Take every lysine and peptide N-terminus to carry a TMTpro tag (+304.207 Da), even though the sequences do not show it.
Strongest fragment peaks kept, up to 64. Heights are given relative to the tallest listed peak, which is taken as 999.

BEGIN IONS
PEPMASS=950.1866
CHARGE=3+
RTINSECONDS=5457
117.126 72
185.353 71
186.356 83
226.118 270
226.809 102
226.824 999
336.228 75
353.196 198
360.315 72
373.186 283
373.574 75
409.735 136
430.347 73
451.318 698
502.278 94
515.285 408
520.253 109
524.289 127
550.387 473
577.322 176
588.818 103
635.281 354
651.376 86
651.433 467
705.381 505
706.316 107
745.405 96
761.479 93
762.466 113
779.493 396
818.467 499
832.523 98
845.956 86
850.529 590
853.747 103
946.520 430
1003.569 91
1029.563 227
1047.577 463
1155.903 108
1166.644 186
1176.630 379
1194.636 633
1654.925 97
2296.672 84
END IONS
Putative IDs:
  GSQQLQTFPQFFDAVAQTVK (prob. 0.99)
Modifications: only the fixed ones
Calculated monoisotopic mass: 2847.5416 Da
Mass error: -1.3 ppm
Backbone bonds with an ion: 11 of 19
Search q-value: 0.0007
Precursor neutral mass: 2847.538 Da
Marked peaks:
y1 +K: 451.318
y2 +V: 550.387
y3 +T: 651.433
y4 +Q: 779.493
y5 +A: 850.529
y12: 1654.925
b3 +GSQ: 577.322
b4 +Q: 705.381
b5 +L: 818.467
b6 +Q: 946.520
b7 +T: 1047.577
b8 +F: 1194.636
y4-H2O: 761.479
y4-NH3: 762.466
y5-H2O: 832.523
b7-H2O: 1029.563
b8-H2O: 1176.630
a8: 1166.644
int PQ: 226.118
int FPQ: 373.186
int FPQF: 520.253
int PQFFD: 635.281
int PQFFDA: 706.316

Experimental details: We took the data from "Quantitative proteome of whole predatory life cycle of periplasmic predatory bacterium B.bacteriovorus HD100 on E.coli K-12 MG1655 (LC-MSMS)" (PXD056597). The sample derives from Bdellovibrio bacteriovorus HD100. Experimental condition: strain: HD100 and K-12 MG1655; material: cell pellet; genotype: wild type; medium: Ca/HEPES buffer. The protease here was trypsin. The instrument in this experiment was Orbitrap Fusion Lumos.